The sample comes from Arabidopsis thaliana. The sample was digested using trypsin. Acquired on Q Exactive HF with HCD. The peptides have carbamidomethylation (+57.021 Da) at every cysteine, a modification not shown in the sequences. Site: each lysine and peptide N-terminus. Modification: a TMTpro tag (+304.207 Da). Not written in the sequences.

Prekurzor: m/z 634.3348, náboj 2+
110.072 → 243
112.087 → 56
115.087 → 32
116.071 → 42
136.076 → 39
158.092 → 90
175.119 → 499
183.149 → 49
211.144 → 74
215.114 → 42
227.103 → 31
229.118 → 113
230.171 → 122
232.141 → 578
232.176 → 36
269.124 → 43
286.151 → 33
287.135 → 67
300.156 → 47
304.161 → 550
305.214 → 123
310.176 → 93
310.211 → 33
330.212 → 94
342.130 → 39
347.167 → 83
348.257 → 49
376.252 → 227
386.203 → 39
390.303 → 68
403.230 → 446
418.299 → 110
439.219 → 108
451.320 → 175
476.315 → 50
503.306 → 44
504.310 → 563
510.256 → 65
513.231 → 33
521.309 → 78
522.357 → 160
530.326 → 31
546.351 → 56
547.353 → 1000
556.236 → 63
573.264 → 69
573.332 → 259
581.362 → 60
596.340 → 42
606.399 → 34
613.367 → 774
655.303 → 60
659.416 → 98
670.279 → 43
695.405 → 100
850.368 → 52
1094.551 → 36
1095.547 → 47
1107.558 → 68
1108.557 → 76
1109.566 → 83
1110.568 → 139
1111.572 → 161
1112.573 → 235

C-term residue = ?
Arginine, written R.

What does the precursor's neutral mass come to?
1266.655 Da [(m/z − 1.00728) × 2].

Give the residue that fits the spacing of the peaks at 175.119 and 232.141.
Subtraction gives 57.022, which matches the residue mass of glycine (G) (57.021).

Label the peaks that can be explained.
y2 232.141
y1 175.119
intact tag 305.214
b1 418.299
b3 695.405
y1-NH3 158.092
y3 347.167
y5 573.264
a1 390.303
y5++ 287.135
y5-NH3 556.236
b2 581.362
immonium R-NH3 112.087
y7 850.368
y6-NH3 670.279
y2-NH3 215.114
PED internal 342.130
immonium Y 136.076

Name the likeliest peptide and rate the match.
IYNPEDGR
Match confidence: high
Competing matches: none